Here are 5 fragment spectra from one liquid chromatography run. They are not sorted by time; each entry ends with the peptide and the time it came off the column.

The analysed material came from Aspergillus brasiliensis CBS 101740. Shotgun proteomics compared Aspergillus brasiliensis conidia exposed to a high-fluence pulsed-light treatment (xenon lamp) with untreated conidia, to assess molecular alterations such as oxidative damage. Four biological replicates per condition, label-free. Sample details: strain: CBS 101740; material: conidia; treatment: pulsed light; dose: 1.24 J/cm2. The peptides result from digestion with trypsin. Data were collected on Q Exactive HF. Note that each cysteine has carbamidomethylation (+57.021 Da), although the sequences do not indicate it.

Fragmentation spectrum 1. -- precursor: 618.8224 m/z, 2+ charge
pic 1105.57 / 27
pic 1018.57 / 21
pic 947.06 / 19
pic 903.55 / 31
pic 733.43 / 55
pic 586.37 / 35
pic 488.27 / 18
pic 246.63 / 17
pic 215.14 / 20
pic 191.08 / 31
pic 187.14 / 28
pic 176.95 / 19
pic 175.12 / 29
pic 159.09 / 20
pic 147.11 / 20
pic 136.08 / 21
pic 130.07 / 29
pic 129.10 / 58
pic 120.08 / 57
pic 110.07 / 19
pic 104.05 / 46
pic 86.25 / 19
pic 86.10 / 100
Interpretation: MSDGLFLNLAR (confidence 99%)
Peak labels:
86.10: Imm-L/I
104.05: Imm-M
120.08: Imm-F
175.12: y1
191.08: a2
586.37: y5
733.43: y6
903.55: y8
1018.57: y9
RT (min): 69.9

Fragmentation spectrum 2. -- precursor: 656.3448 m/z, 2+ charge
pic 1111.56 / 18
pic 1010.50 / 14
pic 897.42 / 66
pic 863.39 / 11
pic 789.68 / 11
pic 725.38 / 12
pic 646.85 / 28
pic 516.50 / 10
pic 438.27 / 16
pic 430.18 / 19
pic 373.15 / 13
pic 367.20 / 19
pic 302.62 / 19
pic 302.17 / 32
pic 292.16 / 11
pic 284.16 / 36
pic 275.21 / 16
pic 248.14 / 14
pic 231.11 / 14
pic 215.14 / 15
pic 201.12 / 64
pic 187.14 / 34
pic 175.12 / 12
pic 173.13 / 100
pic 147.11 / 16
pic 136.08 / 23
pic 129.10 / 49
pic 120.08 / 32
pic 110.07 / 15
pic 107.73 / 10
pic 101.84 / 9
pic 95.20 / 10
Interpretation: TVTLGDGTTVGYK (confidence 99%)
Peak labels:
129.10: y1-H2O
136.08: Imm-Y
147.11: y1
173.13: a2
187.14: int TL-CO
201.12: b2
215.14: int TL
284.16: b3-H2O
292.16: y2-H2O
302.17: b3
367.20: y3
725.38: y7
897.42: y9
1010.50: y10
1111.56: y11
RT (min): 38.0

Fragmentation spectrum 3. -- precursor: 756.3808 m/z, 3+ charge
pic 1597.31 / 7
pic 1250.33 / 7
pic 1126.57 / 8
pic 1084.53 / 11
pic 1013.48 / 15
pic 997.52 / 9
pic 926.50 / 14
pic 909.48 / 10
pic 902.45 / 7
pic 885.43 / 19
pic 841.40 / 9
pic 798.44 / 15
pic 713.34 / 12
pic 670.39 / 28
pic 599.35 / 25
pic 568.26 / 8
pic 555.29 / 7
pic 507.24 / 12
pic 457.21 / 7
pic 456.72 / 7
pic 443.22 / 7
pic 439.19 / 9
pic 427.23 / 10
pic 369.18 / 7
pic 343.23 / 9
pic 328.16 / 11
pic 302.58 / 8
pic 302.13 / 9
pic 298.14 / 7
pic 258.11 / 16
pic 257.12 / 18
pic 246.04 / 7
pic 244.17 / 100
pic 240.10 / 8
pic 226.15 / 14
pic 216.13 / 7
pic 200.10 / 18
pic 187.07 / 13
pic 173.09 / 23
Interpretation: TAESKPEAAQAGEAQQAGGAAVPK (confidence 99%)
Peak labels:
173.09: b2
187.07: int GE
200.10: int AQ
216.13: int SK
226.15: y2-H2O
240.10: int AGE-H2O
244.17: y2
257.12: int QQ
258.11: int AGE
298.14: int PEA
302.13: b3
328.16: int AQQ
343.23: y3
369.18: int PEAA
443.22: b9^2
507.24: b10^2
555.29: y12-NH3^2
599.35: y7
670.39: y8
798.44: y9
885.43: b9
909.48: y10-NH3
926.50: y10
1013.48: b10
1084.53: b11
1126.57: y12
RT (min): 18.6

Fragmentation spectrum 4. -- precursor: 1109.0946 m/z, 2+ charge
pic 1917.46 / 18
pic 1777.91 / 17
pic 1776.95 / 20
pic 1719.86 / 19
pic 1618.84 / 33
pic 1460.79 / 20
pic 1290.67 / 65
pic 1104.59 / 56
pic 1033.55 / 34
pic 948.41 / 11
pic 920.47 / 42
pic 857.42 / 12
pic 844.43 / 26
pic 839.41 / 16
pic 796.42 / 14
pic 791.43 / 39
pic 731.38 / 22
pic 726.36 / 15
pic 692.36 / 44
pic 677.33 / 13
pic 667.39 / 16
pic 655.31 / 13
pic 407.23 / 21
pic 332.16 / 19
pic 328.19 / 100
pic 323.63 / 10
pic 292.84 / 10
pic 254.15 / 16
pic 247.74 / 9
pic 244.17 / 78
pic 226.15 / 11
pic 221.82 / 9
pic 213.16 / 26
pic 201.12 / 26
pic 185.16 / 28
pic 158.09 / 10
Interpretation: VLDIGTGTGLWAIEVGDLYPK (confidence 99%)
Peak labels:
185.16: a2
213.16: b2
226.15: y2-H2O
244.17: y2
328.19: b3
407.23: y3
692.36: y6
791.43: y7
796.42: b9-H2O
920.47: y8
1033.55: y9
1104.59: y10
1290.67: y11
1618.84: y15
RT (min): 85.9

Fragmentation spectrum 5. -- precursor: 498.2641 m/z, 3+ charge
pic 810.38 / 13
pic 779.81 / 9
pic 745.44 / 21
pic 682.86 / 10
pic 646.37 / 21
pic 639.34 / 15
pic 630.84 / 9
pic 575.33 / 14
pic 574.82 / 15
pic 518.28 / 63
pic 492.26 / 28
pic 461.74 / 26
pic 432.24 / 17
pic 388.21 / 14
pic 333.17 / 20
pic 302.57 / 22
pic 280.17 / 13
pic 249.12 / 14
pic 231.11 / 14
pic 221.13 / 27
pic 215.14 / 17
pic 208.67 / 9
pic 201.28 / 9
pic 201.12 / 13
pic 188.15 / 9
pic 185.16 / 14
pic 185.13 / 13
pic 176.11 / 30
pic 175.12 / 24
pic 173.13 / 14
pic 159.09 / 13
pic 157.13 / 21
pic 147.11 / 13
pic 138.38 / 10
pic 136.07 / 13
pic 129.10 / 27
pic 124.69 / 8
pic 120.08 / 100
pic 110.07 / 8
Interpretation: QSELLFSEIRDR (confidence 99%)
Peak labels:
120.08: Imm-F
175.12: y1
280.17: y4^2
388.21: y6^2
461.74: y7^2
492.26: prec-H2O^3
518.28: y8^2
574.82: y9^2
639.34: y10^2
682.86: y11^2
RT (min): 47.3